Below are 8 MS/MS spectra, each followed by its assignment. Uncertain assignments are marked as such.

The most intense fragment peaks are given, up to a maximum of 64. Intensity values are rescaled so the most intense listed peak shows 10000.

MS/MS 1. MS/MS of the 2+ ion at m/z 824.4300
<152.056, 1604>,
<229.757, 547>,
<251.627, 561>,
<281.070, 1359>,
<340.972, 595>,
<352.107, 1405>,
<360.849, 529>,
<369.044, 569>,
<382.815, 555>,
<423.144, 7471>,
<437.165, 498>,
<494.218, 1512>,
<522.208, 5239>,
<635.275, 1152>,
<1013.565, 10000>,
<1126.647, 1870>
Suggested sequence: C[Pyro-carbamidomethyl]HAAVIPALLESLDR, probability 40%; or anything else, probability 60%
Annotated peaks: y9 = 1013.565, y10 = 1126.647, b2 = 281.070, b3 = 352.107, b4 = 423.144, b5 = 522.208, a5 = 494.218

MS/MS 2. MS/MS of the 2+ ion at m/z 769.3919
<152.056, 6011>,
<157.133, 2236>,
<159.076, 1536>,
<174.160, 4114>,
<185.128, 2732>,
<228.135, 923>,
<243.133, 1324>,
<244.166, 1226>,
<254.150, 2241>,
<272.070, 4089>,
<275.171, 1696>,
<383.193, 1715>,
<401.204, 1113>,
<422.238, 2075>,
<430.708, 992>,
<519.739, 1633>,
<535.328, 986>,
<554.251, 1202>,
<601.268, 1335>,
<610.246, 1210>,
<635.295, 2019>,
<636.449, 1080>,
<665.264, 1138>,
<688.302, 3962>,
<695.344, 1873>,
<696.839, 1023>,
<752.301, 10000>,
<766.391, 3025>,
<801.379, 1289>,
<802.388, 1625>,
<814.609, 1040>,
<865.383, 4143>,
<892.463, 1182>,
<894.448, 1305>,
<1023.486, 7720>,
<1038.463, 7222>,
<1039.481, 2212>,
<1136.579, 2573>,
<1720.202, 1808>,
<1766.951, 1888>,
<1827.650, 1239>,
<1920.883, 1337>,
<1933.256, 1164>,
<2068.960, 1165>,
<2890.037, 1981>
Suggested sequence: GTIELEQAC[Carbamidomethyl]LFQK via the M+1 peak, probability 99%
Backbone bonds with an ion: 9 of 12
Protein: CXXC-type zinc finger protein 1 (cfp-1, Q9XUE7)
Position in protein: 398-410
Order not shown by the fragments: G1-T2, I3-E4, Q12-K13
Annotated peaks: y2 = 275.171, y3 = 422.238, y4 = 535.328, y5 = 695.344, y6 = 766.391, y7 = 894.448, y8 = 1023.486, y9 = 1136.579, b2 = 159.076, b4 = 401.204, b3-H2O = 254.150, b4-H2O = 383.193, a3 = 244.166

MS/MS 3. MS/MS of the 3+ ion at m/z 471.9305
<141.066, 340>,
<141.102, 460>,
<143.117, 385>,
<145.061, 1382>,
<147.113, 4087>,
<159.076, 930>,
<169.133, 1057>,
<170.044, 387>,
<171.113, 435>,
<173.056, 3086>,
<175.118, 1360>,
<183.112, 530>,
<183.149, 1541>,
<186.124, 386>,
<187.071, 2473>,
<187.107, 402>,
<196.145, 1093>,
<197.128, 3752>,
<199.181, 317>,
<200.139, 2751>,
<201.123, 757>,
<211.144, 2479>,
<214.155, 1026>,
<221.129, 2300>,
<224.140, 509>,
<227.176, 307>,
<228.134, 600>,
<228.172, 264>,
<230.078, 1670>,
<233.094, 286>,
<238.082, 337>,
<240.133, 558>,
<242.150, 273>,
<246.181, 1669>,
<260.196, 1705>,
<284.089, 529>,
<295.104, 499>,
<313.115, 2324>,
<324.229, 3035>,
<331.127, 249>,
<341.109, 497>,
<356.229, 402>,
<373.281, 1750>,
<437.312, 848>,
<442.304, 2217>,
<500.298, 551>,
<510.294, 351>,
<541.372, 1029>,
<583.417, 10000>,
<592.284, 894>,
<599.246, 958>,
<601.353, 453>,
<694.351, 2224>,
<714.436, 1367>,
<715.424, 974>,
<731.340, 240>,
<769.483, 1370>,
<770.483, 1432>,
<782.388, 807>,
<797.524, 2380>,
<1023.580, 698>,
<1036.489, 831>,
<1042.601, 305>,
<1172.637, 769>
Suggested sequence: QIMEDAK[Carbamidomethyl]VPVVK, probability 75%; or anything else, probability 25%
Annotated peaks: y1 = 147.113, y2 = 246.181, y4 = 442.304, y5 = 541.372, y7 = 797.524, y10 = 1172.637, b2 = 242.150, y2-H2O = 228.172, y9-H2O = 1023.580, b2-H2O = 224.140, b5-H2O = 599.246, a2 = 214.155

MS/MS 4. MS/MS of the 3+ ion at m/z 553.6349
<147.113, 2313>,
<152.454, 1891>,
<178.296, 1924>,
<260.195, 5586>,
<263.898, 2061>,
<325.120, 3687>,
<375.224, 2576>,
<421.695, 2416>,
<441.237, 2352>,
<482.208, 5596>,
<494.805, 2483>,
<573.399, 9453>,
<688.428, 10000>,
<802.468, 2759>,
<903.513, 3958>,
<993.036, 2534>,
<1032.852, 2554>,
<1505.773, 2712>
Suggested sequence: NPFHIFTNN[Deamidated]SLILK, probability 85%; or anything else, probability 15%
Backbone bonds with an ion: 6 of 13
Protein: 3-phosphoinositide-dependent protein kinase 1 (pdk-1, Q9Y1J3)
Position in protein: 469-482
Order not shown by the fragments: N1-F6, S10-I12
Annotated peaks: y1 = 147.113, y2 = 260.195, y5 = 573.399, y6 = 688.428, y7 = 802.468, y8 = 903.513

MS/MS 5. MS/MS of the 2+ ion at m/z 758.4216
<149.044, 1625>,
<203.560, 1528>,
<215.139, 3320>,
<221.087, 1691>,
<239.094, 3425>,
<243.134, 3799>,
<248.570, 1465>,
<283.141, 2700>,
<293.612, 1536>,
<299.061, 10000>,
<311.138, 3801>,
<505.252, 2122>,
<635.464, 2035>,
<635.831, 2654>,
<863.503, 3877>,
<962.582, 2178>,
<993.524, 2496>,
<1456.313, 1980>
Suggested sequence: EIFYVPLMYIVK via the M+1 peak, probability 90%
Backbone bonds with an ion: 4 of 11
Protein: DNA-directed RNA polymerase I subunit RPA2 homolog (rpoa-2, Q27493)
Position in protein: 213-224
Order not shown by the fragments: E1-I2, F3-Y4, P6-M8, Y9-K12
Annotated peaks: y7 = 863.503, y8 = 962.582, b2 = 243.134, b8 = 993.524, a2 = 215.139, PLMY internal = 505.252

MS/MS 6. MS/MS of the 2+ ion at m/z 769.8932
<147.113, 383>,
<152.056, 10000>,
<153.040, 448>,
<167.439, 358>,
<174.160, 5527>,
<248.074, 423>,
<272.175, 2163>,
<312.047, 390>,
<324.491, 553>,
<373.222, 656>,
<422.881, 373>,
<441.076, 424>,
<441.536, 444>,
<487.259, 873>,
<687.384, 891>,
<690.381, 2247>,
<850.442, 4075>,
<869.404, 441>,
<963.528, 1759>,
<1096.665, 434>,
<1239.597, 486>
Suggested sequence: FANNQLYSLNPTR via the M+1 peak, probability 90%
Backbone bonds with an ion: 5 of 12
Protein: Nuclear RNAi defective-3 protein (nrde-3, Q21691)
Position in protein: 578-590
Order not shown by the fragments: F1-Q5, S8-L9, P11-R13
Annotated peaks: y3 = 373.222, y4 = 487.259, y6 = 687.384, y7 = 850.442, y8 = 963.528

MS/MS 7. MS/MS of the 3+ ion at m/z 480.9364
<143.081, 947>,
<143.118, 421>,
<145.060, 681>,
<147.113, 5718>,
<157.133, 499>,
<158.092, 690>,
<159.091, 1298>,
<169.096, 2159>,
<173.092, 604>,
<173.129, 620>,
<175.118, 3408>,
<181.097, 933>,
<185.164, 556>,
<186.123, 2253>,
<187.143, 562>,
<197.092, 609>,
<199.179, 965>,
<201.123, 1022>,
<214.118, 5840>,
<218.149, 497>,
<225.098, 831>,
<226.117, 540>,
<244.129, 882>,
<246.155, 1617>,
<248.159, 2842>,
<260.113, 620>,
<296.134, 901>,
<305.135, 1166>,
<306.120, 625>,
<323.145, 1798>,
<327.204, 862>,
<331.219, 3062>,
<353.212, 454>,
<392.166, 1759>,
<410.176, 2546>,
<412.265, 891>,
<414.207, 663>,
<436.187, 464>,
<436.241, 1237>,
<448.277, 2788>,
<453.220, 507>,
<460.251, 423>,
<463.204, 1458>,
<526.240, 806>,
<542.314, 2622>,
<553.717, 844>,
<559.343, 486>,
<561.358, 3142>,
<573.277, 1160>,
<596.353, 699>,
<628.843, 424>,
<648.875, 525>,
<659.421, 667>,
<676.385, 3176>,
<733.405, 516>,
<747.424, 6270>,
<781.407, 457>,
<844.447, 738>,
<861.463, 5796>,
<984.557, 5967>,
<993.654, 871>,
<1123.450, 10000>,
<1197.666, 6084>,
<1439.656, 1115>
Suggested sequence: SGVNVLIQPSN[Deamidated]RR, probability 95%
Backbone bonds with an ion: 7 of 12
Protein: Saccharopine dehydrogenase (aass-1, U4PFH6)
Position in protein: 59-71
Order not shown by the fragments: S1-G2, I7-N11
Annotated peaks: y1 = 175.118, y2 = 331.219, y7²⁺ = 436.241, y8 = 984.557, y9²⁺ = 542.314, y10 = 1197.666, y11²⁺ = 648.875, b2 = 145.060, b3 = 244.129, y1-NH3 = 158.092, b3-H2O = 226.117, NVL internal = 327.204

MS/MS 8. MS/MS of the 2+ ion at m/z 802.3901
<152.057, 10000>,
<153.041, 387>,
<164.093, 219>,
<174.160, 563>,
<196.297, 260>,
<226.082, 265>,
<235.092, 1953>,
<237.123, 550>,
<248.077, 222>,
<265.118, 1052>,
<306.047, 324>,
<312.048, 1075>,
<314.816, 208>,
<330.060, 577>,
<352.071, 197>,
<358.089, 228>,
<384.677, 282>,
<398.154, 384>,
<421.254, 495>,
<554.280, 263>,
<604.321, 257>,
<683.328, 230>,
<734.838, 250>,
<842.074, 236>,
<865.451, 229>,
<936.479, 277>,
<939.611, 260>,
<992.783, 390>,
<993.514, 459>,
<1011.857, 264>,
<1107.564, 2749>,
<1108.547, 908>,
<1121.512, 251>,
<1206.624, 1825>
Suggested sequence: VLAHPEFAAGNVYTD, probability 99%
Backbone bonds with an ion: 7 of 14
Protein: Methylcrotonoyl-CoA carboxylase subunit alpha, mitochondrial (mccc-1, O45430)
Position in protein: 441-455
Order not shown by the fragments: V1-H4, P5-A8, T14-D15
Annotated peaks: y2 = 235.092, y3 = 398.154, b4 = 421.254, b8 = 865.451, b9 = 936.479, b10 = 993.514, b11 = 1107.564, b11²⁺ = 554.280, b12 = 1206.624

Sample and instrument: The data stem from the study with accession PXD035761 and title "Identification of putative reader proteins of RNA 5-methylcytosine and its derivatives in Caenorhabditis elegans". Species: Caenorhabditis elegans. Digestion was done with trypsin. Spectrometer: Q Exactive. The peak lists were processed by MaxQuant, which moves fragments of known charge to their 1+ m/z.